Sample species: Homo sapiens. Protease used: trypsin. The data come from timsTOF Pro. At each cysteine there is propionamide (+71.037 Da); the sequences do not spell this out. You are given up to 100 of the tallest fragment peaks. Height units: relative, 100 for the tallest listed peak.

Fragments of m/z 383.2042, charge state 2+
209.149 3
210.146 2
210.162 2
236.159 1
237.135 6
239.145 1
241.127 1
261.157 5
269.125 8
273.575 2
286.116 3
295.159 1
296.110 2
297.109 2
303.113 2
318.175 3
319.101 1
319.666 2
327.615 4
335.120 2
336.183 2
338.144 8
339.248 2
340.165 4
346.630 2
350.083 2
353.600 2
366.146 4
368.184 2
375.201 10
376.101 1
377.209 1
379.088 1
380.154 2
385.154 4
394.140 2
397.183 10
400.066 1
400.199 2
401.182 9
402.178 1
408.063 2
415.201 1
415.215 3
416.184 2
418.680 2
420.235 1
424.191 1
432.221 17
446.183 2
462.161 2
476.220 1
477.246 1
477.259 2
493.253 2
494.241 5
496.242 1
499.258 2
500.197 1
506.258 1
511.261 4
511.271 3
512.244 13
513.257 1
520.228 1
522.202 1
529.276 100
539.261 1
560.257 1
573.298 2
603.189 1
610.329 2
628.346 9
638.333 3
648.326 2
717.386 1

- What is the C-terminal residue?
  Lysine (K)

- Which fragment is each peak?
  261.157 = y2+ +NK; 318.175 = y3+ +G; 375.201 = y4+ +G; 432.221 = y5+ +G; 529.276 = y6+ +P; 628.346 = y7+ +V; 237.135 = b2+ +HV; 415.201 = y5-NH3+; 512.244 = y6-NH3+; 269.125 = internal-PGGG; 286.116 = internal-GGGN

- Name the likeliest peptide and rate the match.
  * HVPGGGNK | 99%